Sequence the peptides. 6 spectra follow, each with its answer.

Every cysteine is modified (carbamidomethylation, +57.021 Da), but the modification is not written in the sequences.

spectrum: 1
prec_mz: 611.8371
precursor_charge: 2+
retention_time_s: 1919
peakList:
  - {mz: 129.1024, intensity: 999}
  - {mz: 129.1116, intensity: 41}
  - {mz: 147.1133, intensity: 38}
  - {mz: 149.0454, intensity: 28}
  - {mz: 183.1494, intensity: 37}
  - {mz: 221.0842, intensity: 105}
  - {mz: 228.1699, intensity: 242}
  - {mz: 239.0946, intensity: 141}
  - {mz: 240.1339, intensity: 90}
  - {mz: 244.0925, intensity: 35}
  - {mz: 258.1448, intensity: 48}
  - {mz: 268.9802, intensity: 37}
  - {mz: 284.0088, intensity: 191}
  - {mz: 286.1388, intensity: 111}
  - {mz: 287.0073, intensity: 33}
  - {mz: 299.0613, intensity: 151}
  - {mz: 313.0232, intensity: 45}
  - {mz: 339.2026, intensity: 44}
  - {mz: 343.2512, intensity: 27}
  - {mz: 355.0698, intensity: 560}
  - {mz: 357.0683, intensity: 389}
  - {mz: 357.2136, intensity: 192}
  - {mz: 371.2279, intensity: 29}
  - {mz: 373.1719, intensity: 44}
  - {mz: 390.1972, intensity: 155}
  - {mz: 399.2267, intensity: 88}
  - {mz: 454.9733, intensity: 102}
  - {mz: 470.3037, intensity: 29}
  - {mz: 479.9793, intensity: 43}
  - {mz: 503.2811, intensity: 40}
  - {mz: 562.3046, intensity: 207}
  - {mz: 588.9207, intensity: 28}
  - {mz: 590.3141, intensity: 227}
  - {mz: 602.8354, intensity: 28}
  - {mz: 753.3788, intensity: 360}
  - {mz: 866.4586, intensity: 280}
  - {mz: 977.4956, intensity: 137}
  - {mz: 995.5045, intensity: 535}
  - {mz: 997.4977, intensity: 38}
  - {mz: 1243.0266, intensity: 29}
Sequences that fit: {"VKELYSLNEK": "99%"}
Modified residues: none | Chemical formula: C55H91N13O18 | Organism: Homo sapiens
Matched peaks: 147.1133 [y1 +K] | 390.1972 [y3 +NE] | 503.2811 [y4 +L] | 590.3141 [y5 +S] | 753.3788 [y6 +Y] | 866.4586 [y7 +L] | 995.5045 [y8 +E] | 562.3046 [y9++ +K] | 228.1699 [b2 +VK] | 357.2136 [b3 +E] | 470.3037 [b4 +L] | 129.1024 [y1-H2O] | 258.1448 [y2-H2O] | 373.1719 [y3-NH3] | 977.4956 [y8-H2O] | 339.2026 [b3-H2O] | 602.8354 [parent-H2O++] | 244.0925 [internal NE] | 371.2279 [internal KEL]

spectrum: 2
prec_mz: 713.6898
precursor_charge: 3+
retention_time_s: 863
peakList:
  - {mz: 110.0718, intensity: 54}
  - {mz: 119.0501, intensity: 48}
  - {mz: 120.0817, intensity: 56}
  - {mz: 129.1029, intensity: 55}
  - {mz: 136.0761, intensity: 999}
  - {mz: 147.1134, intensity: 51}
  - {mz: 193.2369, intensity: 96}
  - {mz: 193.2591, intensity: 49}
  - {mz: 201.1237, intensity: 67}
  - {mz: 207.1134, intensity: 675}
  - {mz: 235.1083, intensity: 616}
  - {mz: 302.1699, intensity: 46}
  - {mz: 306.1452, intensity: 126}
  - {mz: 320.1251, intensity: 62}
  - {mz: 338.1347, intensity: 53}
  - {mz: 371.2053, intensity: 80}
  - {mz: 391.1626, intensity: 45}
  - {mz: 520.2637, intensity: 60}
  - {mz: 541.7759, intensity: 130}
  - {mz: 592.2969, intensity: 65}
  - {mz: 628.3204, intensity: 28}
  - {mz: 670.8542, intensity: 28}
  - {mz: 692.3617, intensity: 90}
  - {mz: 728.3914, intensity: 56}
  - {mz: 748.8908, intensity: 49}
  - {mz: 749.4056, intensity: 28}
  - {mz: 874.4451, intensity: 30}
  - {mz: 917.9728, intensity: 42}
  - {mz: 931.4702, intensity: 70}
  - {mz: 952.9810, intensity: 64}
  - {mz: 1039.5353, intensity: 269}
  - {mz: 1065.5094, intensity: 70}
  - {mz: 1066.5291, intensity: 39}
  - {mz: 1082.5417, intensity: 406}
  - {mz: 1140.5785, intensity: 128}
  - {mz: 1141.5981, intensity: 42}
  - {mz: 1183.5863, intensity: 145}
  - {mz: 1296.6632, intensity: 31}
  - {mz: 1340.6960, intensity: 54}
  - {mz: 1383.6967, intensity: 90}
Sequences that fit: {"YAASSYLSLTPEQWK[Carbamyl]SHK": "99%"}
Modified residues: carbamylation on K15 | Chemical formula: C97H143N25O30 | Organism: Homo sapiens
Matched peaks: 147.1134 [y1 +K] | 371.2053 [y3 +SH] | 728.3914 [y5 +WK[Carbamyl]] | 1082.5417 [y8 +PEQ] | 541.7759 [y8++] | 1183.5863 [y9 +T] | 592.2969 [y9++] | 1296.6632 [y10 +L] | 1383.6967 [y11 +S] | 692.3617 [y11++] | 748.8908 [y12++ +L] | 952.9810 [y16++] | 235.1083 [b2 +YA] | 306.1452 [b3 +A] | 129.1029 [y1-H2O] | 1065.5094 [y8-NH3] | 207.1134 [a2] | 201.1237 [internal LS] | 302.1699 [internal SLT] | 320.1251 [internal SSY-H2O] | 338.1347 [internal SSY] | 110.0718 [H immonium] | 136.0761 [Y immonium]

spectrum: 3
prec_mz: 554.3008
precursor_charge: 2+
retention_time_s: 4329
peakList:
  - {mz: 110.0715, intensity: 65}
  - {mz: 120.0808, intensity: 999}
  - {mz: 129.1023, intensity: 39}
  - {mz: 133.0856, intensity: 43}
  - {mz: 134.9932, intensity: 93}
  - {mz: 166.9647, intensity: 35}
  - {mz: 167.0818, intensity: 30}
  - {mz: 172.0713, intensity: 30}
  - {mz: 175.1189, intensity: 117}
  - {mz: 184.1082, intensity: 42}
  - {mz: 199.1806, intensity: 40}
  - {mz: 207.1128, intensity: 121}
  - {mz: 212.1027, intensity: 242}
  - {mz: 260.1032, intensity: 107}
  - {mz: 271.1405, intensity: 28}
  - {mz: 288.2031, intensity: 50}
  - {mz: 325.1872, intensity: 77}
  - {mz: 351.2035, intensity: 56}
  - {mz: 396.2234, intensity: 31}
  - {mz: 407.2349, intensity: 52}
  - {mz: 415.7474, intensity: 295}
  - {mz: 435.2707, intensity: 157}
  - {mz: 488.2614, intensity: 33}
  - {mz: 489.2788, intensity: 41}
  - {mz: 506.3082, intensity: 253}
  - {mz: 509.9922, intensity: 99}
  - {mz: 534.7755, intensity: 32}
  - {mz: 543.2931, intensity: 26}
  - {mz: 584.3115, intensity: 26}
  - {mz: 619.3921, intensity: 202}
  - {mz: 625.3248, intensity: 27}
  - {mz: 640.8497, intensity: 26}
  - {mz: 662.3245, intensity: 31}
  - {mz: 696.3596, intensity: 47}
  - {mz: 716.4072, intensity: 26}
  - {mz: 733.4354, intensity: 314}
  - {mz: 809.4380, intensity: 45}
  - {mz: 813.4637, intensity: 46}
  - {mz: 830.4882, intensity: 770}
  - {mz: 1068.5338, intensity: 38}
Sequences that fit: {"[Carbamyl]-SFPNLAFIR": "99%"}
Modified residues: carbamylation on the N-terminus | Chemical formula: C52H78N14O13 | Organism: Homo sapiens
Matched peaks: 175.1189 [y1 +R] | 288.2031 [y2 +I] | 435.2707 [y3 +F] | 506.3082 [y4 +A] | 619.3921 [y5 +L] | 733.4354 [y6 +N] | 830.4882 [y7 +P] | 415.7474 [y7++] | 489.2788 [y8++ +F] | 716.4072 [y6-NH3] | 813.4637 [y7-NH3] | 407.2349 [y7-NH3++] | 260.1032 [b2-H2O] | 184.1082 [internal PN-CO] | 212.1027 [internal PN] | 325.1872 [internal PNL] | 396.2234 [internal PNLA] | 543.2931 [internal PNLAF] | 120.0808 [F immonium]

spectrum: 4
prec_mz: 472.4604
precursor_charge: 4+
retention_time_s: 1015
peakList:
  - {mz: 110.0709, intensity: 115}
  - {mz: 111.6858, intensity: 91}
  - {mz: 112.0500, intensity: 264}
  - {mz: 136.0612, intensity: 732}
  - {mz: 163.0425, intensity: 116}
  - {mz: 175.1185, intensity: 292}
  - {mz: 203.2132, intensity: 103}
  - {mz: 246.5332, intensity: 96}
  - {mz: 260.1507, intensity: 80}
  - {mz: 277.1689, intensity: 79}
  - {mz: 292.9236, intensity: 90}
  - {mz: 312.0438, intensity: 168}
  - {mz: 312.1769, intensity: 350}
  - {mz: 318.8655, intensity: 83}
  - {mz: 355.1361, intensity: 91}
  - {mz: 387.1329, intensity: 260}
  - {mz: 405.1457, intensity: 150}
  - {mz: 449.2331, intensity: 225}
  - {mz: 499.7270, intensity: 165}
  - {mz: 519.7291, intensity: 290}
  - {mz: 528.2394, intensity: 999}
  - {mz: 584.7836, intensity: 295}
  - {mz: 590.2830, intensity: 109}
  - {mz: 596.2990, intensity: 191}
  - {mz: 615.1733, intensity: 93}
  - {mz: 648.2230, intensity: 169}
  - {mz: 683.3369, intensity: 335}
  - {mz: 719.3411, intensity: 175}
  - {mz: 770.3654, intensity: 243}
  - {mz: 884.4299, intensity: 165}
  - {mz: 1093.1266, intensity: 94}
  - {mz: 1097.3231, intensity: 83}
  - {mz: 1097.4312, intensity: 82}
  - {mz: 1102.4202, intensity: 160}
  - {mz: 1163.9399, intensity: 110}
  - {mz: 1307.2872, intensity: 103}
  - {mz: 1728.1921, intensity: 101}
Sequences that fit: {"EQM[Oxidation]QDALGNNSSFHHR": "99%"}
Modified residues: oxidation on M3 | Chemical formula: C76H115N27O28S | Organism: Homo sapiens
Matched peaks: 175.1185 [y1 +R] | 312.1769 [y2 +H] | 449.2331 [y3 +H] | 596.2990 [y4 +F] | 683.3369 [y5 +S] | 770.3654 [y6 +S] | 499.7270 [y8++ +NN] | 528.2394 [y9++ +G] | 584.7836 [y10++ +L] | 405.1457 [b3 +EQM[Oxidation]] | 648.2230 [b5 +QD] | 519.7291 [y9-NH3++] | 387.1329 [b3-H2O] | 110.0709 [H immonium]

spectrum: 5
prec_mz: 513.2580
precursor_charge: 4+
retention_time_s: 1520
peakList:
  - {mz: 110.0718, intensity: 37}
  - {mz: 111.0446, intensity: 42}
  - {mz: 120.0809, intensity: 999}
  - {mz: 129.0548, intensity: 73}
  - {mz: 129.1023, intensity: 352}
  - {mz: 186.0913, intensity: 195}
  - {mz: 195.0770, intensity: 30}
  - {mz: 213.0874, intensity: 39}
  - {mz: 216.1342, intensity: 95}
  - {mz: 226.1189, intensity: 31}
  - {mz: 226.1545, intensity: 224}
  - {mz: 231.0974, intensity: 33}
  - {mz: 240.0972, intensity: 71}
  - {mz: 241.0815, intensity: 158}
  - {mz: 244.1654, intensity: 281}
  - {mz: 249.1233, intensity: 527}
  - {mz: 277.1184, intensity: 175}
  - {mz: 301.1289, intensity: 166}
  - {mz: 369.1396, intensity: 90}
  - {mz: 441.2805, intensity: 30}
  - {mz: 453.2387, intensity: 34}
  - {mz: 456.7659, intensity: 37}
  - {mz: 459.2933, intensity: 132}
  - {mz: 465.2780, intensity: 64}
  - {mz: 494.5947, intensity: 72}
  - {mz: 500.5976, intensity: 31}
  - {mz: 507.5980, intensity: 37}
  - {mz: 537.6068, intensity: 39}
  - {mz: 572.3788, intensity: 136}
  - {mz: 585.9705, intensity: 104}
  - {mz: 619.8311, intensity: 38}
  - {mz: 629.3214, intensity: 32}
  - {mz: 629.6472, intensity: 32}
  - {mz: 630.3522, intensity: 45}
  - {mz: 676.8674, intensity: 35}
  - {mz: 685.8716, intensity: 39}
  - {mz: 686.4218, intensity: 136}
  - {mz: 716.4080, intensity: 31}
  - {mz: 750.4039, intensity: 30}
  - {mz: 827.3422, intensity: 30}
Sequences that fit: {"FEEEQQSKDDKNLSKPK": "90%"}
Modified residues: none | Chemical formula: C87H140N24O33 | Organism: Homo sapiens
Matched peaks: 244.1654 [y2 +PK] | 459.2933 [y4 +SK] | 572.3788 [y5 +L] | 686.4218 [y6 +N] | 465.2780 [y8++ +DK] | 630.3522 [y11++ +SKD] | 277.1184 [b2 +FE] | 129.1023 [y1-H2O] | 226.1545 [y2-H2O] | 441.2805 [y4-H2O] | 456.7659 [y8-NH3++] | 685.8716 [y12-NH3++] | 249.1233 [a2] | 216.1342 [internal SK] | 120.0809 [F immonium]

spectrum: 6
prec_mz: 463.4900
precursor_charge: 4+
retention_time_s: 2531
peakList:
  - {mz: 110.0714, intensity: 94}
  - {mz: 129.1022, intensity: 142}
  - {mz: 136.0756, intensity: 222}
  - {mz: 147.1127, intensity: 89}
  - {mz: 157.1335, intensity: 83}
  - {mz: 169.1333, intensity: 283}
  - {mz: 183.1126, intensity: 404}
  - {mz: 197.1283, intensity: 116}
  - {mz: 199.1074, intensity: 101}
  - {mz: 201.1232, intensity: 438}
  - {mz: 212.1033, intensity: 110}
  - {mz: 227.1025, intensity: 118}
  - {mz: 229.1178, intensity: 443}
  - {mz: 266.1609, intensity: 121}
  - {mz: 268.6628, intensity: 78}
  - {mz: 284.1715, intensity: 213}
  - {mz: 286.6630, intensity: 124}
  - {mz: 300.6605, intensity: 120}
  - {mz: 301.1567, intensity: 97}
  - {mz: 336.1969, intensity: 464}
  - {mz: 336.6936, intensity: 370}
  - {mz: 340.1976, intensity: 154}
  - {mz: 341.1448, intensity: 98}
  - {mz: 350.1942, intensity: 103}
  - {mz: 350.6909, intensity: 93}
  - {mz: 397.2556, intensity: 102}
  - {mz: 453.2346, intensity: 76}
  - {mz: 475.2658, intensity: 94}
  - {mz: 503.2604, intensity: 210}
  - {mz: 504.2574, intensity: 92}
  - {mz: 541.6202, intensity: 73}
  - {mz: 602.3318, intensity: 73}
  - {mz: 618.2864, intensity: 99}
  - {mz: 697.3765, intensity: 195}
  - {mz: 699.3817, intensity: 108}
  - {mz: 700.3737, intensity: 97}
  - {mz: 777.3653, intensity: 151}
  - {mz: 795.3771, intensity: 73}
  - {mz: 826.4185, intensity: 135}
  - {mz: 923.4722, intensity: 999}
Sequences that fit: {"LDPN[Deamidated]KYPVPENWLHK": "95%"}
Modified residues: deamidation on N4 | Chemical formula: C87H127N21O24 | Organism: Homo sapiens
Matched peaks: 147.1127 [y1 +K] | 284.1715 [y2 +H] | 397.2556 [y3 +L] | 697.3765 [y5 +NW] | 826.4185 [y6 +E] | 923.4722 [y7 +P] | 541.6202 [y13+++] | 229.1178 [b2 +LD] | 129.1022 [y1-H2O] | 266.1609 [y2-H2O] | 453.2346 [y7-H2O++] | 503.2604 [y8-NH3++] | 201.1232 [a2] | 169.1333 [internal PV-CO] | 197.1283 [internal PV] | 199.1074 [internal PE-CO] | 227.1025 [internal PE] | 341.1448 [internal PEN] | 777.3653 [internal PENWLH] | 110.0714 [H immonium] | 136.0756 [Y immonium]

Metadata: Source organism: Homo sapiens. Enzyme: trypsin. Peptides were fragmented with HCD.